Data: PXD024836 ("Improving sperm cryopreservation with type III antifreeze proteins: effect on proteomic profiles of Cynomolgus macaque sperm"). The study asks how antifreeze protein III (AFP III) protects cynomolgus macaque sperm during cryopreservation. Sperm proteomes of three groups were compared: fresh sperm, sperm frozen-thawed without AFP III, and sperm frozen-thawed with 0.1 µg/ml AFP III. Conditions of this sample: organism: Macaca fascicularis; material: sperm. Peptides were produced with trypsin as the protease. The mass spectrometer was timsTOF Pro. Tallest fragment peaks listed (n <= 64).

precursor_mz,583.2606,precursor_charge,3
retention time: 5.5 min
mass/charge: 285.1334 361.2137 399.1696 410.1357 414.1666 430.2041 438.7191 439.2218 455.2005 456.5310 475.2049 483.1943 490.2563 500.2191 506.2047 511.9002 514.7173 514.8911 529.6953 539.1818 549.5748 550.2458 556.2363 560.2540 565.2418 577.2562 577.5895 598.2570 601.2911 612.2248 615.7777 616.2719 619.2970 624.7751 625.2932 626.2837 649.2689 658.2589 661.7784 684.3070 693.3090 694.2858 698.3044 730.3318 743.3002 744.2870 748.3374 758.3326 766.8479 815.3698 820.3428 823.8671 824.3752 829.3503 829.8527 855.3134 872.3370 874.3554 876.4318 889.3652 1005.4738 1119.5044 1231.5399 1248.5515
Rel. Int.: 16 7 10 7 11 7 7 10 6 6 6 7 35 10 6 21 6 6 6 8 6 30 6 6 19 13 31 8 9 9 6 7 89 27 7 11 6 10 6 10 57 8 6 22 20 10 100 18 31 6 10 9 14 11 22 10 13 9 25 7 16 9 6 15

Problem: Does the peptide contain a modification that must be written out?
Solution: None to report.

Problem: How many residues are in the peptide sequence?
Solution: Residue count: 14.

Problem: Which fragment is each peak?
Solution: 361.21 y3 +SVR; 490.26 y4 +E; 619.30 y5 +E; 748.34 y6 +E; 876.43 y7 +K; 438.72 y7++; 1005.47 y8 +E; 1119.50 y9 +N; 1248.55 y10 +E; 624.78 y10++; 693.31 y11++ +H; 766.85 y12++ +F; 823.87 y13++ +N; 549.57 y13+++; 500.22 b4; 743.30 b6 +EN; 872.34 b7 +E; 565.24 b9++ +KE; 694.29 b11++ +EE; 601.29 y5-H2O; 730.33 y6-H2O; 430.20 y7-NH3++; 615.78 y10-H2O++; 616.27 y10-NH3++; 684.31 y11-H2O++; 758.33 y12-NH3++; 483.19 b4-NH3; 855.31 b7-NH3; 556.24 b9-H2O++; 577.26 p-H2O+++; 577.59 p-NH3+++; 285.13 int FH; 399.17 int NFH; 824.38 y13++ isotope

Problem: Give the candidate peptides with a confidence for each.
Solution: TNFHENEKEEESVR (confidence 99%)